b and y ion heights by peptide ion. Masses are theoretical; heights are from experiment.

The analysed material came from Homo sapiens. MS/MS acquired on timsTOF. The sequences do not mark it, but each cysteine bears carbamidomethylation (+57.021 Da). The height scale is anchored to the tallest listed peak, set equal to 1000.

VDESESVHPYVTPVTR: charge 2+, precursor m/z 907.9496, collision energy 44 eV
(472.29,1000) = y4
(573.34,482) = y5
(647.25,65) = b6
(746.32,374) = b7
(883.38,496) = b8
(932.52,439) = y8
(1069.58,86) = y9
(1242.56,295) = b11

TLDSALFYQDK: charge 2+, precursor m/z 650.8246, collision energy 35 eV
(330.17,149) = b3
(390.20,418) = y3
(417.20,440) = b4
(553.26,1000) = y4
(700.33,362) = y5
(813.41,972) = y6
(884.45,326) = y7
(971.48,397) = y8
(1086.51,71) = y9

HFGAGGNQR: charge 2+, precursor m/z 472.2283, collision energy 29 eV
(285.13,369) = b2
(474.24,331) = y4
(531.26,452) = y5
(602.30,490) = y6
(659.32,701) = y7
(769.34,535) = b8
(806.39,1000) = y8

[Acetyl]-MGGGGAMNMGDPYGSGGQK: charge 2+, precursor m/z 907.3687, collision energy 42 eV
(332.19,584) = y3
(345.12,354) = b4
(389.21,788) = y4
(402.14,1000) = b5
(473.18,920) = b6
(476.25,283) = y5
(533.27,460) = y6
(604.22,788) = b7
(696.33,885) = y7
(718.26,584) = b8
(793.38,708) = y8
(849.31,398) = b9
(908.41,655) = y9
(965.43,566) = y10
(1021.35,593) = b11
(1096.47,195) = y11
(1210.52,363) = y12
(1412.59,106) = y14

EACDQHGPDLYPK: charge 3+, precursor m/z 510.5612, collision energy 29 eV
(244.17,716) = y2
(361.12,579) = b3
(407.23,353) = y3
(463.74,549) = y8^2+
(476.14,559) = b4
(520.31,451) = y4
(585.28,735) = y10^2+
(635.34,569) = y5
(665.30,941) = y11^2+
(732.39,598) = y6
(741.26,88) = b6
(789.41,392) = y7
(926.47,402) = y8
(1054.53,510) = y9
(1123.45,1000) = b10

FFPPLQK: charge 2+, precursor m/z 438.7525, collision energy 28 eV
(295.14,525) = b2
(388.26,458) = y3
(485.31,483) = y4
(489.25,636) = b4
(582.36,1000) = y5
(730.39,381) = b6

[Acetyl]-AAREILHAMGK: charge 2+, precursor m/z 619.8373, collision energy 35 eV
(335.17,991) = y3
(341.19,830) = b3
(543.27,1000) = y5
(583.32,849) = b5
(656.35,566) = y6
(769.44,727) = y7
(1035.54,217) = b9
(1054.58,604) = y9
(1092.56,547) = b10